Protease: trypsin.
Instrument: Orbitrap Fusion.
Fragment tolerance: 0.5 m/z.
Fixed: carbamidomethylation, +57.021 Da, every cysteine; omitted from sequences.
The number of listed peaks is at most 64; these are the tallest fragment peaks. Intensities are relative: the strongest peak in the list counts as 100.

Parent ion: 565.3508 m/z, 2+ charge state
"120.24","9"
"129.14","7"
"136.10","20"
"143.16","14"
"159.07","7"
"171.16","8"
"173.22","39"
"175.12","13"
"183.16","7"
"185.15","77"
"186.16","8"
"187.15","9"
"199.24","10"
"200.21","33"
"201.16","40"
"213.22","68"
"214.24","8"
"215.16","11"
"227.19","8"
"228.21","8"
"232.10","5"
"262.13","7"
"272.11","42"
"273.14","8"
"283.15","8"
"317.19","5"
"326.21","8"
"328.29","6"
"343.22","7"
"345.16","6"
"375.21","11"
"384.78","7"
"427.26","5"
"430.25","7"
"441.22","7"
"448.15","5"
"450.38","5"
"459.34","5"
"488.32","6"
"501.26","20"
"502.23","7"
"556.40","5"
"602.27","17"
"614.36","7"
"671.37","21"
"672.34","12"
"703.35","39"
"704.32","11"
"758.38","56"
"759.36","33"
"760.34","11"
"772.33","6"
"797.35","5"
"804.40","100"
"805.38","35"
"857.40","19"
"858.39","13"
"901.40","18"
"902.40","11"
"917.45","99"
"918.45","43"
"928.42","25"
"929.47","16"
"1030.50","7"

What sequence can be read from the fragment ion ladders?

The precursor sits at m/z 565.3508 with charge 2+, so the neutral mass is 1128.687 Da.

y-ion ladder, read starting at the C-terminus, from H2O plus a proton (19.018):
y1 175.12: +156.10 = R
y2 262.13: +87.01 = S
y3 375.21: +113.08 = L/I
y4 488.32: +113.11 = L/I
y5 602.27: +113.95 = N
y6 703.35: +101.08 = T
y7 804.40: +101.05 = T
y8 917.45: +113.05 = L/I
y9 1030.50: +113.05 = L/I
Delta (MH+ - last y): 99.19 = V

Series: b; read from: N-terminus; start: a proton (1.007):
b2 213.22: +212.21 = a gap (could be D + P, or L/I + V, in either order)
b3 326.21: +112.99 = L/I
b4 427.26: +101.05 = T

The peptide that matches is VLITTNILSR, with a calculated mass of 1128.687 Da. The mass differences alone cannot distinguish L from I.

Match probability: 0.99
Explained peaks: y1 (175.12) | y2 (262.13) | y3 (375.21) | y4 (488.32) | y5 (602.27) | y6 (703.35) | y7 (804.40) | y8 (917.45) | y8^2+ (459.34) | y9 (1030.50) | b2 (213.22) | b3 (326.21) | b4 (427.26) | a2 (185.15) | a6 (614.36) | precursor-H2O^2+ (556.40) | y6 13C (704.32) | y7 13C (805.38) | y8 13C (918.45)